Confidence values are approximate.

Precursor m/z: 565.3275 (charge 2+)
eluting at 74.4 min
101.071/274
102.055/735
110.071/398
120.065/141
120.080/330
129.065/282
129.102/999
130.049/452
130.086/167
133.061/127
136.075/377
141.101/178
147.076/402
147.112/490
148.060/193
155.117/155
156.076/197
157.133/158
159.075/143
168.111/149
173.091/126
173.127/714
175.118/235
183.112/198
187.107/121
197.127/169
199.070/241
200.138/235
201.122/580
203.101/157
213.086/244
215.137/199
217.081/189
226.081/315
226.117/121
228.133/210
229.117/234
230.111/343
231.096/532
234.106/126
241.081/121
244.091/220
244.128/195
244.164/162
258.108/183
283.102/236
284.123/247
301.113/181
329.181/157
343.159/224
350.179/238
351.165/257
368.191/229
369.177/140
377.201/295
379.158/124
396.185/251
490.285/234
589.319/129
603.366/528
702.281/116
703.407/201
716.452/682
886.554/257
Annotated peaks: 147.11 (y1) | 377.20 (y3) | 490.29 (y4) | 603.37 (y5) | 716.45 (y6) | 886.55 (y8) | 244.09 (b2) | 301.11 (b3) | 129.10 (y1-H2O) | 130.09 (y1-NH3) | 226.08 (b2-H2O) | 283.10 (b3-H2O) | 396.19 (b4-H2O) | 102.06 (a1)
Possible peptides: {"ENGIILLTEK": "99%"}
PTMs: none | Molecular formula: C50H88N12O17 | Calculated mass: 1128.6390 Da | Bond coverage: 7 of 9 | Protein's organism: Blautia producta | Observed mass: 1128.640 Da | Order not fixed by the main ion series: E1-N2, T8-E9

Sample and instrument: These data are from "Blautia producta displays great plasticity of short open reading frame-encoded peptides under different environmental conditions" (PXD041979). The sample originates from Blautia producta ATCC 27340 = DSM 2950. Experimental condition: strain: DSM 2950; genome: CP039126; material: cells; time: exponential phase; medium: YCFA; extract: low-molecular-weight fraction, basic depletion (ACN/TEAB). The protein sample was treated with trypsin for digestion. Method used for fragmentation: HCD.